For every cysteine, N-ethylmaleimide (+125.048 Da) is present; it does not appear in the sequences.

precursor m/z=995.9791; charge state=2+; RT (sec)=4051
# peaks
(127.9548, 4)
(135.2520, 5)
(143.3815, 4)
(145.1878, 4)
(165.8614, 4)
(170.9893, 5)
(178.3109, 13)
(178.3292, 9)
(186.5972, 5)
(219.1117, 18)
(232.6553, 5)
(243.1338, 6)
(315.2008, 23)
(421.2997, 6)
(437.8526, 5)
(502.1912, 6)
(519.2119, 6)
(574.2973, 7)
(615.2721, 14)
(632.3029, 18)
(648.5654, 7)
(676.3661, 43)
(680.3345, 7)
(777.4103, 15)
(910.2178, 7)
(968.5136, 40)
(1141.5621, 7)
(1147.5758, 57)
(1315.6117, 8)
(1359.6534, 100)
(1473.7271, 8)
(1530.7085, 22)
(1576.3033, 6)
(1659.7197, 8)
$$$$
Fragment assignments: 219.1117: b2+, 243.1338: int. IE, 315.2008: y3+, 574.2973: y10++, 615.2721: b6-NH3+, 632.3029: b6+, 676.3661: y6+, 680.3345: y12++, 777.4103: y7+, 1147.5758: y10+, 1315.6117: b12+, 1359.6534: y12+, 1473.7271: y13+, 1530.7085: y14+, 1659.7197: b15-NH3+
Match: FAIEGNPDPSWTPYTPAK, 90%
Modifications: none
Molecular formula: C93H131N21O28
Theoretical neutral mass: 1989.9472 Da
Mass error: -1.8 ppm
Explained intensity: 70%
Backbone bonds with an ion: 8 of 17
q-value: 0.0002
Protein's organism: Rhodotorula toruloides
Precursor neutral mass: 1989.944 Da
Stretches of unproven order: F1-A2, I3-E4, P7-D8, P9-W11, P13-T15, P16-K18

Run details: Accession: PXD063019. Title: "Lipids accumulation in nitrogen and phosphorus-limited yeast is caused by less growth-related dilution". Species listed for the study: Yarrowia lipolytica and Rhodotorula toruloides. Recorded for this sample: strain: IFO0880; material: cells; method: label-free data-dependent acquisition, Orbitrap Fusion Lumos. Cleaved with trypsin. Fragmentation method: HCD.